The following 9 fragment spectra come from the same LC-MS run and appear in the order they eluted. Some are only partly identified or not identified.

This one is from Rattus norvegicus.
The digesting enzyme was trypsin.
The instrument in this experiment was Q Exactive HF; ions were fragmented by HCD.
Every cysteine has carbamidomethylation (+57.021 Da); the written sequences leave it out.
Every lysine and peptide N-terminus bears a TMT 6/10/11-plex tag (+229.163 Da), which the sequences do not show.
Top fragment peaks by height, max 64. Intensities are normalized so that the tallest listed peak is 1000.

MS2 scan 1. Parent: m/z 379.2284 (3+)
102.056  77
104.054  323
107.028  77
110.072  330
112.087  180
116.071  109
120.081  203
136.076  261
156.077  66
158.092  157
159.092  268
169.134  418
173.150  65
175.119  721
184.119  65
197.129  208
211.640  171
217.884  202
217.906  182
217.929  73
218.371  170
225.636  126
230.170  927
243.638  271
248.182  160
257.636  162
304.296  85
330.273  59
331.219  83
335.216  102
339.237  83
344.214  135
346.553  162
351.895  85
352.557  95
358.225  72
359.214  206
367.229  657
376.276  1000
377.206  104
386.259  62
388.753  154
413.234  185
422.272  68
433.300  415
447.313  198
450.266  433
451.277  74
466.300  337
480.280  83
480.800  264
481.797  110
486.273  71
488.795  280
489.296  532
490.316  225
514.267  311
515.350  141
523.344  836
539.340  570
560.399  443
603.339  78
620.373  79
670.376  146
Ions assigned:
175.12  y1
514.27  y4
257.64  y4²⁺
670.38  y5
367.23  b1
184.12  b1²⁺
466.30  b2
158.09  y1-NH3
339.24  a1
110.07  immonium H
112.09  immonium R-NH3
230.17  whole tag
Match: HVRTHTR
Conf.: very weak

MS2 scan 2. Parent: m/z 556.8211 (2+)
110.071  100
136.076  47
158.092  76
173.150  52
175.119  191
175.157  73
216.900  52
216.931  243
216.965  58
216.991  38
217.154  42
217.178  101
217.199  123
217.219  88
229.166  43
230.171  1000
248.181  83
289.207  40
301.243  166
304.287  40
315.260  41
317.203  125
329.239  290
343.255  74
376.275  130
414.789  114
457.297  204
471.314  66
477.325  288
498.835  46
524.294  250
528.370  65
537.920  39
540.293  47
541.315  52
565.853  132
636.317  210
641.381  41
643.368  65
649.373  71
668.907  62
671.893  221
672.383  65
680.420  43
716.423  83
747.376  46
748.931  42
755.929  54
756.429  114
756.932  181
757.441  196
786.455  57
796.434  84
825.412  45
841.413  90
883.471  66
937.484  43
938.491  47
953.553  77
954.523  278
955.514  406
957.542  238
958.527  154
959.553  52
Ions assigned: none
Match: no peptide assigned

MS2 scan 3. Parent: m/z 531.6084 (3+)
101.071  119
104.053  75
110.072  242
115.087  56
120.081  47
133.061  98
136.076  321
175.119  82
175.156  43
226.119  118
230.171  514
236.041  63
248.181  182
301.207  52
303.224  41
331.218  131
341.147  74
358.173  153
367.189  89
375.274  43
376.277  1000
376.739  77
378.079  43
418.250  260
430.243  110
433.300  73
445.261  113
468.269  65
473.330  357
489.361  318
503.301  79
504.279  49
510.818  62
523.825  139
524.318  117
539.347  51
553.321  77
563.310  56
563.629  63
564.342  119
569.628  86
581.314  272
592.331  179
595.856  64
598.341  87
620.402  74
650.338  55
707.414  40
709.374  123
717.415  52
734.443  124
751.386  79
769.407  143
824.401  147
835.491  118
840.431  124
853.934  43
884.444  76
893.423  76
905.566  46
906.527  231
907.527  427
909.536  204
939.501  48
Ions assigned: none
Match: no confident match

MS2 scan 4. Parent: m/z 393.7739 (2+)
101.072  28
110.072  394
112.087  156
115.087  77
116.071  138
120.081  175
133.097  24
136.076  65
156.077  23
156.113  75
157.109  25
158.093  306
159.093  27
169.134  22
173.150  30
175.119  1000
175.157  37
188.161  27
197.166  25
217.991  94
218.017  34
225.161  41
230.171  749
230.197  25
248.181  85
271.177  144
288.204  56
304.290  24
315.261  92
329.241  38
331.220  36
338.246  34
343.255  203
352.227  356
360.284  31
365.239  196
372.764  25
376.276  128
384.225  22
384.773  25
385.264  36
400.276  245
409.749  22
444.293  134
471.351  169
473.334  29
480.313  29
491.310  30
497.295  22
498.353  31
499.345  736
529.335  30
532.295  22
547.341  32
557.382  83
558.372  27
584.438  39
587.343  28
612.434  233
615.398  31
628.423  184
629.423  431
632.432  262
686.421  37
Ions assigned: none
Match: no reliable match

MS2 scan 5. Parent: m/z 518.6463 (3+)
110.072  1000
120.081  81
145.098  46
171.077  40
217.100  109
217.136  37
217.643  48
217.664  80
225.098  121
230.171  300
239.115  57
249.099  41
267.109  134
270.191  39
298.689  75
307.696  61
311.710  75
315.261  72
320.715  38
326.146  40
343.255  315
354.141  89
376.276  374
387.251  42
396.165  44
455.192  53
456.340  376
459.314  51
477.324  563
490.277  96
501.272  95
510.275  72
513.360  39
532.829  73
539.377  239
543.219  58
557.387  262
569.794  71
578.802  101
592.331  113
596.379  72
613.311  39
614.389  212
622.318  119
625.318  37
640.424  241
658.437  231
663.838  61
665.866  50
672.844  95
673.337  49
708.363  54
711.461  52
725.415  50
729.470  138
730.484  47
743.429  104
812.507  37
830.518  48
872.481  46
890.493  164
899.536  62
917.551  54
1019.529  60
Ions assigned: none
Match: not identified

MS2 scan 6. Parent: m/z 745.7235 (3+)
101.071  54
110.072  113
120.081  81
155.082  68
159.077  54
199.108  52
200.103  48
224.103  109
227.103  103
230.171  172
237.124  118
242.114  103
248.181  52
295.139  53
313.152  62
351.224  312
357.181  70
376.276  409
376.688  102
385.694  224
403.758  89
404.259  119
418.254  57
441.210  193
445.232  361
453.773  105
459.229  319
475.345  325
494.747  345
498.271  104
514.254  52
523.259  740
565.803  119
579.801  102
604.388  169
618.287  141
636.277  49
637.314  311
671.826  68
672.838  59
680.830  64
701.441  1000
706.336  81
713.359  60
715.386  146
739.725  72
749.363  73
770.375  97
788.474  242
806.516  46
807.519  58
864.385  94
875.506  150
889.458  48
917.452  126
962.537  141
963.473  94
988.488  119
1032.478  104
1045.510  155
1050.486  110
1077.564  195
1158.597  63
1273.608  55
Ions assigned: none
Match: unknown

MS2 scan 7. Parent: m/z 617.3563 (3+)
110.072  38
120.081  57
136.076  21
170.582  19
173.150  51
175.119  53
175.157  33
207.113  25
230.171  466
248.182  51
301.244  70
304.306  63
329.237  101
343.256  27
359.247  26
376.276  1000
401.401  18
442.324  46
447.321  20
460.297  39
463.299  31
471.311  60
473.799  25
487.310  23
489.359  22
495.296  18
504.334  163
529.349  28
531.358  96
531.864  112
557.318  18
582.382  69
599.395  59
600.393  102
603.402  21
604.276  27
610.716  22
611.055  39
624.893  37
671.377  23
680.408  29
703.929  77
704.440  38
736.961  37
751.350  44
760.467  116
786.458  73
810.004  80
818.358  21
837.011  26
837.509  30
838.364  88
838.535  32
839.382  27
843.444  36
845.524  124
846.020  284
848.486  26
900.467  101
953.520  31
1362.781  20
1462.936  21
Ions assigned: none
Match: not identified

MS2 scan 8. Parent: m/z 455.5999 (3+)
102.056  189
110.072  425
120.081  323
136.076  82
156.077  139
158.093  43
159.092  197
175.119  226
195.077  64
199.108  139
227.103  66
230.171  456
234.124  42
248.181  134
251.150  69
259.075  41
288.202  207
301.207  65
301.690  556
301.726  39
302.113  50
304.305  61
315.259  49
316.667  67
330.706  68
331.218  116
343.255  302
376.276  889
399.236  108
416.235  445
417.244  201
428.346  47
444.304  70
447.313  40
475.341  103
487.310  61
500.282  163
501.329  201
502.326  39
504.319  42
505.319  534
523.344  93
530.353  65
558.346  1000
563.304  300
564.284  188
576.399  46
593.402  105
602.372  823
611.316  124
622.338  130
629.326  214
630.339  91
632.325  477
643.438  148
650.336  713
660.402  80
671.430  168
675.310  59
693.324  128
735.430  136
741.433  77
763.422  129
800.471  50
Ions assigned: none
Match: no reliable match
A peptide near this m/z would explain some peaks: TLGGLEM[Oxidation]ELR/3 at m/z 455.25, with y1 175.12, y2 288.20, y3 417.24, b2 444.30, b4 558.35, y4 564.28, b5 671.43, y5 693.32, b6 800.47

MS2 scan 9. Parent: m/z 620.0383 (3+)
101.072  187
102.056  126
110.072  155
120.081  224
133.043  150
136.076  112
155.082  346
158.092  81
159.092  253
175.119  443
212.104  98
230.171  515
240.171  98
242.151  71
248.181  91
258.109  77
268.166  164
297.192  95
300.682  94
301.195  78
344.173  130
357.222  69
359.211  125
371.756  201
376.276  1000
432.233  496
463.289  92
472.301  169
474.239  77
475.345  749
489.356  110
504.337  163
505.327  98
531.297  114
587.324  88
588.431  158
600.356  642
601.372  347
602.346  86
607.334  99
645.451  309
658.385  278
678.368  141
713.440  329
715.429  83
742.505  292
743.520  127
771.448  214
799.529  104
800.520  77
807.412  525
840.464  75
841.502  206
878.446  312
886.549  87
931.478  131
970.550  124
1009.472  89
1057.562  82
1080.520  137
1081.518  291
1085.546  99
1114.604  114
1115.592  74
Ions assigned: none
Match: unknown